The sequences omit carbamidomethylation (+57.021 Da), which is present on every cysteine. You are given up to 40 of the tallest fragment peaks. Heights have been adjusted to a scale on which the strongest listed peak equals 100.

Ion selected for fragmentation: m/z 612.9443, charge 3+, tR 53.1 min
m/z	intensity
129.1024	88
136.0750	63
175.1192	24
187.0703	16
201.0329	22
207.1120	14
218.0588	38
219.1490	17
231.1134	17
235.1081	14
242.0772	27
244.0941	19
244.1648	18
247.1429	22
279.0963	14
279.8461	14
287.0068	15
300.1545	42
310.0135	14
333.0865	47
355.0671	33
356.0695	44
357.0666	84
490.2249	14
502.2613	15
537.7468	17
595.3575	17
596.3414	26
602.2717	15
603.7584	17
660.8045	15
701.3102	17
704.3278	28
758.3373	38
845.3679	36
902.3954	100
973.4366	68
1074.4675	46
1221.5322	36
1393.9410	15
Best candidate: GCDAIVFTAGSGGSTGHDK - almost certain, 99%
Formula: C75H117N23O29S
Precursor error: +0.1 ppm
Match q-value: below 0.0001
Source protein: Epimerase (BATR1942_02740, A0ABM5LUL8)
Position in protein: 66-84
Protein's organism: Bacillus atrophaeus
Neutral mass: 1835.811 Da
Fragment matches: {"y10": 902.3954, "y1-H2O": 129.1024, "y11": 973.4366, "b3": 333.0865, "y12": 1074.4675, "int(DAI)": 300.1545, "b2": 218.0588, "y8": 758.3373, "y9": 845.3679, "y13": 1221.5322, "y7": 701.3102, "y12(2+)": 537.7468, "y14(2+)": 660.8045, "y13-H2O(2+)": 602.2717}

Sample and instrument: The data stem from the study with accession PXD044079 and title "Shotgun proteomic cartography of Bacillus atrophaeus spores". The sample derives from Bacillus atrophaeus ATCC 9372. The enzyme used for digestion was trypsin. Acquired on Q Exactive HF.